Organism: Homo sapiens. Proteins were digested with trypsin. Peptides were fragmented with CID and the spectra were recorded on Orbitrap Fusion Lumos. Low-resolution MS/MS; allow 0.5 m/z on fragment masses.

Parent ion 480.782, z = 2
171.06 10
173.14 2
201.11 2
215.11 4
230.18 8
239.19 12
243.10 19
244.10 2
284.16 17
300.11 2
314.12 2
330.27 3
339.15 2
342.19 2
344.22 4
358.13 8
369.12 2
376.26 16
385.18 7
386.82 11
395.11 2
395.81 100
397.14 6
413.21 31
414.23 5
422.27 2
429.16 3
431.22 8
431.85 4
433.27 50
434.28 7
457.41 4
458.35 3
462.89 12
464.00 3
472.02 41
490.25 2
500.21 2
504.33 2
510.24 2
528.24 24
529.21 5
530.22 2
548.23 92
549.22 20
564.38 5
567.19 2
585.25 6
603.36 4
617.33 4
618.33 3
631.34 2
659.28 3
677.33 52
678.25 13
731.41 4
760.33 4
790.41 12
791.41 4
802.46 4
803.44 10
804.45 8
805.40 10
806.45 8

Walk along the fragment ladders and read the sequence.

Precursor neutral mass is 959.549 Da (m/z 480.782, charge state 2+).

Reading from the C-terminal end, the y series starts at water plus a proton (19.018):
y1 376.26: +357.24 = K(+229.16)
y2 433.27: +57.01 = G
y3 548.23: +114.96 = D
y4 677.33: +129.10 = E
y5 790.41: +113.08 = L/I
Remaining mass between the last y ion and MH+: 170.15 = possibly A + V, or G + L/I (order not shown)

The b series goes from the N-terminus, and its starting value is a proton (1.007):
b2 171.06: +170.05 = possibly A + V, or G + L/I (order not shown)
b3 284.16: +113.10 = L/I
b4 413.21: +129.05 = E
b5 528.24: +115.03 = D
b6 585.25: +57.01 = G
Delta (MH+ - H2O - last b): 357.30 = K(+229.16)

These steps get as far as {170.05}LEDGK[TMT6plex], leaving the gaps open. Read L as L or I.

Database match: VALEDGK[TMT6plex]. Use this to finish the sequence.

Gap 170.05 -> VA (170.106)
Its calculated mass is 959.549 Da, and the precursor gives 959.549.

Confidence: firm, 99%
Peak labels:
376.26	y1
433.27	y2
548.23	y3
677.33	y4
790.41	y5
395.81	y5++
431.22	y6++
171.06	b2
284.16	b3
413.21	b4
528.24	b5
585.25	b6
659.28	y4-H2O
386.82	y5-H2O++
395.11	b4-H2O
510.24	b5-H2O
567.19	b6-H2O
385.18	a4
500.21	a5
472.02	precursor-H2O++
414.23	b4 13C
434.28	y2 13C
529.21	b5 13C
549.22	y3 13C
678.25	y4 13C
791.41	y5 13C